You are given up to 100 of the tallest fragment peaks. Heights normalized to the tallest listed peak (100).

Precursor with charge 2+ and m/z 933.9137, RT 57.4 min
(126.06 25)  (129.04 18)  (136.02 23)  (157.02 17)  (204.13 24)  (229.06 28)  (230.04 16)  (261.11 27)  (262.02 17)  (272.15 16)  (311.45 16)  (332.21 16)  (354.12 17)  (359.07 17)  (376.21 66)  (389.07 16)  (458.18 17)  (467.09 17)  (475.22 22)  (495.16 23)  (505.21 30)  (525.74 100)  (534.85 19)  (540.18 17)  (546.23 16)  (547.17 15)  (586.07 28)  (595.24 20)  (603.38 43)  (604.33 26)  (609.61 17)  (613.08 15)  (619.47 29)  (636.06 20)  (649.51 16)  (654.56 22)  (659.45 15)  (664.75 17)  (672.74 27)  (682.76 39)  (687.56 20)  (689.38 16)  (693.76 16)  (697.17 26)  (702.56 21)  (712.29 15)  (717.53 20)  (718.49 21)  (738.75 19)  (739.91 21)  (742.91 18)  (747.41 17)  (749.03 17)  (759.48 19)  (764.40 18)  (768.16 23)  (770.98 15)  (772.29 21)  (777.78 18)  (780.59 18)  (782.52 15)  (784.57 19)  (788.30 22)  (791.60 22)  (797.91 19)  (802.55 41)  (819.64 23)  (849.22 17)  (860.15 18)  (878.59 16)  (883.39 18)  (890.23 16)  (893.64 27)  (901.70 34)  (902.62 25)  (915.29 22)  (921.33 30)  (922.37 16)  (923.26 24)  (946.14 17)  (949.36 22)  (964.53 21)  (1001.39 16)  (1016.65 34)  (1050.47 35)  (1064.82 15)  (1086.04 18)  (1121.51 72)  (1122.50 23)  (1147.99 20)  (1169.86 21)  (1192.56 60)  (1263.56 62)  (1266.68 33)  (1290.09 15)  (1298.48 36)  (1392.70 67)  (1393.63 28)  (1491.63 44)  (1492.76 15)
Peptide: [Carbamidomethyl]-GNM[Oxidation]VEAAAEASEELMNK (confidence 0.70); none of these (confidence 0.30)
Peaks accounted for:
  525.74 y9²⁺
  1121.51 y10
  1392.70 y13
  376.21 b3
  1263.56 y12
  1192.56 y11
  1491.63 y14
  1050.47 y9
  505.21 y4
  921.33 y8
  1393.63 y13+i
  229.06 b2
  261.11 y2
  1122.50 y10+i
  475.22 b4
  129.04 y1-H2O
  458.18 b4-NH3
  359.07 b3-NH3
  922.37 y8+i
  1492.76 y14+i

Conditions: Cleavage enzyme: trypsin. Which instrument and fragmentation? Orbitrap Fusion and HCD. Fragment m/z values are accurate only to about 0.5.